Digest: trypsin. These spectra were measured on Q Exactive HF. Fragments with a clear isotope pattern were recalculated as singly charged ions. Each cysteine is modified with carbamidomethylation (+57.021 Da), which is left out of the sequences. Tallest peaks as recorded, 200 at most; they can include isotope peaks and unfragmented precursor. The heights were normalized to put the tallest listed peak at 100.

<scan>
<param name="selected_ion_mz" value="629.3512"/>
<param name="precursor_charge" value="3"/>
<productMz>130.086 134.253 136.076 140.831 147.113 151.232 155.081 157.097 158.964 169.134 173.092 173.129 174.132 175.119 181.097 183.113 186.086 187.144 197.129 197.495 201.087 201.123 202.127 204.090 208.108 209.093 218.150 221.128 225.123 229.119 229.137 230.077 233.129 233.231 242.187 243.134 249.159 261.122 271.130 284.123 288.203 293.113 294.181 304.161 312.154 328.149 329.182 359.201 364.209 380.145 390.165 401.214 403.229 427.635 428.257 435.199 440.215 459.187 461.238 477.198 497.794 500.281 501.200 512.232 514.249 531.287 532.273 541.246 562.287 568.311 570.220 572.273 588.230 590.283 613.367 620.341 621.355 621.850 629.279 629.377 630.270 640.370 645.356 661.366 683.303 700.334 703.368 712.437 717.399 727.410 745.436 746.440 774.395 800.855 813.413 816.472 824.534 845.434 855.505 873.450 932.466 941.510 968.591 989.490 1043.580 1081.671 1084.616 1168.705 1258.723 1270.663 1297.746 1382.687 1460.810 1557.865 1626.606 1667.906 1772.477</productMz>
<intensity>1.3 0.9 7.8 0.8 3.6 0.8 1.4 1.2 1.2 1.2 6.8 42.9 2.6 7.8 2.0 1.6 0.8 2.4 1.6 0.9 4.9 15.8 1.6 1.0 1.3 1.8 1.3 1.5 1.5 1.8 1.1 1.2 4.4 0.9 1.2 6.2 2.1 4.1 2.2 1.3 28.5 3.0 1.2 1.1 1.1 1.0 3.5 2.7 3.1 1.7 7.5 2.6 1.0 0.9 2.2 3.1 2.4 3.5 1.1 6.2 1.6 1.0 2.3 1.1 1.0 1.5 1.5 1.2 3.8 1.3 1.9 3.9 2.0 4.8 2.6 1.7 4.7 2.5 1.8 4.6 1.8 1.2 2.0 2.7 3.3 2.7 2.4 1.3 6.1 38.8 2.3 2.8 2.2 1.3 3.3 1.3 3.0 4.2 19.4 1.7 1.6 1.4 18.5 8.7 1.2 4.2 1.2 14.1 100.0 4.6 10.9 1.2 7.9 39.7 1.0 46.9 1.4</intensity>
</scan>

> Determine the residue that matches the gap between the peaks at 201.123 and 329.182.
The distance between the peaks is 128.059, which fits the residue mass of glutamine (Q), 128.059.

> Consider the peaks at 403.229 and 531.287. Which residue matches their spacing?
The gap comes to 128.058. The residue that fits is glutamine (Q), residue mass 128.059.

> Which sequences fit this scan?
1) SIQPYESIIKPVQDLR (99%)

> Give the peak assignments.
y1 175.119
y2 288.203
y3 403.229
y4 531.287
y6 727.410
y6 2+ 364.209
y7 855.505
y7 2+ 428.257
y8 968.591
y9 1081.671
y10 1168.705
y11 1297.746
y12 1460.810
y13 1557.865
b2 201.123
b3 329.182
y11-H2O 2+ 640.370
y14-H2O 1667.906
b2-H2O 183.113
b3-NH3 312.154
b5-NH3 572.273
b6-H2O 700.334
a2 173.129
internal PV-CO 169.134
internal PV 197.129
internal DL 229.119
internal PY-CO 233.129
internal IK 242.187
internal PY 261.122
internal YE 293.113
internal YES 380.145
internal PYE 390.165
internal PVQD 440.215
internal PYES 477.198
internal PYESI 590.283
internal PYESII 703.368
imm(Y) 136.076
a2 iso1 174.132
b2 iso1 202.127

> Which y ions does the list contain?
y1, y2, y3, y4, y6, y7, y8, y9, y10, y11, y12 and y13.

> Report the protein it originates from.
Putative sensor protein (NVIE_001930, A0A060HLB0), residues 283 to 298.